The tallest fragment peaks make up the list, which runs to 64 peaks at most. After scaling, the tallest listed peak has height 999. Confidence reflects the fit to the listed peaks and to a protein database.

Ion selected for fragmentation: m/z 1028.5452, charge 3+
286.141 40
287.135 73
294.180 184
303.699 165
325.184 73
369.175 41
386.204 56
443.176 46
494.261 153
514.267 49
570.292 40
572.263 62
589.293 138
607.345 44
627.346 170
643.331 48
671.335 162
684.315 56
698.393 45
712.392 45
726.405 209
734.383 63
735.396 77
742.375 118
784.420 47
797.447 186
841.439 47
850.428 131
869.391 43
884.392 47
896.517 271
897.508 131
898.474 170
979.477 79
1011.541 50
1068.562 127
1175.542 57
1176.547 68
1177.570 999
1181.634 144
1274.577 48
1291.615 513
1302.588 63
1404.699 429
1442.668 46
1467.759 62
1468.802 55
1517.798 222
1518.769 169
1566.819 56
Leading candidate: VKNGDIVAVN(deam)GITGQVIINPTEDQIAEFK - firm, 98%
Formula: C136H223N35O46 | Precursor mass error: -1.6 ppm | Matched intensity: 74% | Bond coverage: 19 of 28 | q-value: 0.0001 | Observed mass: 3082.614 Da | Residues whose order the peaks leave open: V1-D5, T13-Q15, P20-T21, A26-E27, F28-K29
Interpreted peaks: int(GDI) = 286.141 | int(TGQ) = 287.135 | y2 = 294.180 | b3-NH3 = 325.184 | int(TGQV) = 386.204 | int(PTED) = 443.176 | y4 = 494.261 | b5 = 514.267 | y10++ = 589.293 | y5 = 607.345 | b6 = 627.346 | int(PTEDQI) = 684.315 | b7 = 726.405 | b15++ = 734.383 | y6 = 735.396 | b8 = 797.447 | y7 = 850.428 | b9 = 896.517 | y8 = 979.477 | b10 = 1011.541 | b11 = 1068.562 | y10 = 1177.570 | b12 = 1181.634 | y11-NH3 = 1274.577 | y11 = 1291.615 | y12 = 1404.699 | b15 = 1467.759 | y13 = 1517.798 | b16 = 1566.819

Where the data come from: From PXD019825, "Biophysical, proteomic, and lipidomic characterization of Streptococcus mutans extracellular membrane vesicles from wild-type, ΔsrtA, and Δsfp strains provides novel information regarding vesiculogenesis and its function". Taxonomy: Streptococcus mutans serotype C. Sample details: material: cytoplasmic membrane; medium: Terleckyj defined medium; genotype: sfp deletion. Proteolytic enzyme: trypsin. The instrument used was Q Exactive HF.